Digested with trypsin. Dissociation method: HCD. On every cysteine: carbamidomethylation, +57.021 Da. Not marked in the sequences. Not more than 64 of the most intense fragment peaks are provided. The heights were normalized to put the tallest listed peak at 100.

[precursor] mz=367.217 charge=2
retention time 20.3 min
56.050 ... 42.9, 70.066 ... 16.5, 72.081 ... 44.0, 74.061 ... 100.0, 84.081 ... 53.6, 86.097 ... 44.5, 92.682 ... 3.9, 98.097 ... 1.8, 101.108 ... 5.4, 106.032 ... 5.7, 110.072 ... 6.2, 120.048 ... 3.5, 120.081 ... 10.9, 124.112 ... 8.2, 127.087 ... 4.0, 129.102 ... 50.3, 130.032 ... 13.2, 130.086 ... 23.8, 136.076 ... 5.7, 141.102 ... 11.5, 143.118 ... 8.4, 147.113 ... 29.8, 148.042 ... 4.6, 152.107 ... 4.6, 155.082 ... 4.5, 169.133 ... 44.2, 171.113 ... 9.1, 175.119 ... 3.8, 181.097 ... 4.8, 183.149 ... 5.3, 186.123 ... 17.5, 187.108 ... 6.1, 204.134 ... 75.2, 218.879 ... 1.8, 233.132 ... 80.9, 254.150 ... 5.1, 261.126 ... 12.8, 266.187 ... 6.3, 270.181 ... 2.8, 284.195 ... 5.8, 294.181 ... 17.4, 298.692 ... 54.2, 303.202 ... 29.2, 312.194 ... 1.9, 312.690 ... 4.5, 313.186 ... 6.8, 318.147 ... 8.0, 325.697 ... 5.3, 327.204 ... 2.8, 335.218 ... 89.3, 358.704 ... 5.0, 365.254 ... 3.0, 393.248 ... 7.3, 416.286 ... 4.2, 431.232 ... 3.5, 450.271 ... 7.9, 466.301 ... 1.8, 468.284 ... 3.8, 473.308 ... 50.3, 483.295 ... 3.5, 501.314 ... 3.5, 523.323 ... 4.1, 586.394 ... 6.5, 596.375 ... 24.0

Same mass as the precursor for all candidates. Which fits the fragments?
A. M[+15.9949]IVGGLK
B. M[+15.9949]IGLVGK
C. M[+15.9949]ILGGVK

Option B, M[+15.9949]IGLVGK. Match counts for b and y ions: 4 for A, 9 for B and 6 for C.

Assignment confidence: 0.99
Fragment assignments:
- immonium V, 72.081
- immonium K-17, 84.081
- immonium L/I, 86.097
- immonium K, 101.108
- a1, 120.048
- y1-18, 129.102
- y1-17, 130.086
- y1, 147.113
- y2-18, 186.123
- y2-17, 187.108
- y2, 204.134
- a2, 233.132
- b3-64, 254.150
- b2, 261.126
- int(GLV), 270.181
- int(IGL), 284.195
- y3, 303.202
- b3, 318.147
- int(GLVG), 327.204
- parent-64^2, 335.218
- parent-17^2, 358.704
- y4, 416.286
- b4, 431.232
- b5-64, 466.301
- y5, 473.308
- b6-64, 523.323
- y6, 586.394